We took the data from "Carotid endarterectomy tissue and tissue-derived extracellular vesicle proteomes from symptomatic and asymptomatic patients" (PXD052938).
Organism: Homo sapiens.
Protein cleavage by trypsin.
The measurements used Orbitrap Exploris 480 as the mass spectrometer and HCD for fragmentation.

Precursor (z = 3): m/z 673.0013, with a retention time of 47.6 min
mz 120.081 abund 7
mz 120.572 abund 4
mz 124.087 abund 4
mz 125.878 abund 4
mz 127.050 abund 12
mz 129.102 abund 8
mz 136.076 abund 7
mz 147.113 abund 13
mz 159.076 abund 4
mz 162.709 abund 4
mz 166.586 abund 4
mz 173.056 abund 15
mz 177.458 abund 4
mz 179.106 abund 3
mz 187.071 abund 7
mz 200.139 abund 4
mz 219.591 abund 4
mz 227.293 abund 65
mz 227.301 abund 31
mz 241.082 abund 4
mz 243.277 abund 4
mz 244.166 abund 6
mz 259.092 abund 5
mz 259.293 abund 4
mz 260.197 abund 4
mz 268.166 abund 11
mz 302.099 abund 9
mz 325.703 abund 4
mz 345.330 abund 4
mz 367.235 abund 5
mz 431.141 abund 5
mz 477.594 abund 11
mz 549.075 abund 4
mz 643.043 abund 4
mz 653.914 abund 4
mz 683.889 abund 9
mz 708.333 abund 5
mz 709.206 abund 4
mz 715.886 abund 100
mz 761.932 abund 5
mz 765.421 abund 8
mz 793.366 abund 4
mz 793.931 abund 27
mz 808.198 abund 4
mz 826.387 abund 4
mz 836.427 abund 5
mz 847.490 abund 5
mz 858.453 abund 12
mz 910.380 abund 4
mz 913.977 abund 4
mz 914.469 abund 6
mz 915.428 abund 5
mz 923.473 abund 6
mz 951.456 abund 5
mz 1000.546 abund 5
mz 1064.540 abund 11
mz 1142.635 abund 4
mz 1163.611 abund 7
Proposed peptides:
#1 GDEEGVPAVVIDM(ox)SGLREK [99%]
Chemical formula: C84H141N23O32S; Calculated mass: 2015.9834 Da; Mass error: -0.6 ppm; Backbone bonds with an ion: 10 of 18; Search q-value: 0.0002; Protein: Plastin-2 (LCP1, P13796); Taxon: Homo sapiens; Precursor neutral mass: 2015.982 Da; Residues the ladder does not order: G1-D2, P7-V9, M13-E18
Assignments:
mz,ion
129.102,y(1)-H2O
147.113,y(1)
159.076,internal-EG-CO
173.056,b(2)
187.071,internal-EG
241.082,internal-EE-H2O
259.092,internal-EE
268.166,internal-VPA
302.099,b(3)
367.235,internal-VPAV
431.141,b(4)
683.889,y(13)-CH4SO^2+
715.886,y(13)^2+
761.932,y(15)-CH4SO^2+
765.421,y(14)^2+
793.931,y(15)^2+
836.427,y(7)
858.453,y(16)^2+
913.977,y(17)-H2O^2+
914.469,y(17)-NH3^2+
951.456,y(8)
1000.546,y(9)-CH4SO
1064.540,y(9)
1163.611,y(10)